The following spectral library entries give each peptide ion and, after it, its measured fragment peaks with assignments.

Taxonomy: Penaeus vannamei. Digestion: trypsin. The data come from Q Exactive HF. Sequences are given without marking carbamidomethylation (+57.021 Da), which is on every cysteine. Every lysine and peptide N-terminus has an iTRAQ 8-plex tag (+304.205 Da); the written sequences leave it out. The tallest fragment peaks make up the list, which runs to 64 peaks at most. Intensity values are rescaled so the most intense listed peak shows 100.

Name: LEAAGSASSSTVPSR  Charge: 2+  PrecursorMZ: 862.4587
(110.071,12)
(112.087,9) [immonium R-NH3]
(133.090,9)
(134.093,9)
(139.087,11)
(141.093,17)
(143.099,37)
(143.110,13)
(145.099,59)
(145.110,12)
(147.110,12)
(159.104,12)
(161.111,9)
(163.111,27)
(171.076,13)
(175.119,49) [y1]
(201.182,95)
(203.184,21)
(205.190,16)
(219.193,56)
(219.441,15)
(221.194,18)
(223.201,9)
(250.151,11)
(253.079,10)
(262.151,23) [y2]
(304.226,16)
(305.209,40)
(323.218,15)
(342.177,25) [y3-NH3]
(359.204,48) [y3]
(362.228,12)
(376.247,11)
(390.300,21) [a1]
(415.217,11)
(418.295,100) [b1]
(420.235,11)
(451.312,9)
(458.272,12) [y4]
(519.341,13) [a2]
(547.336,62) [b2]
(598.322,24)
(618.373,34) [b3]
(623.302,11)
(646.350,9) [y6]
(689.414,23) [b4]
(820.415,14) [y8]
(844.445,11)
(845.471,14)
(853.451,25) [precursor-H2O(2+)]
(891.452,16) [y9]
(978.482,11) [y10]
(1035.511,41) [y11]
(1106.547,39) [y12]
(1177.588,56) [y13]
(1288.612,9) [y14-H2O]
(1306.626,73) [y14]
(1401.688,10)
(1418.652,9)
(1419.709,93)
(1505.735,23)
(1563.792,10)
(1579.809,10)
(1581.817,29)
How sure: 99%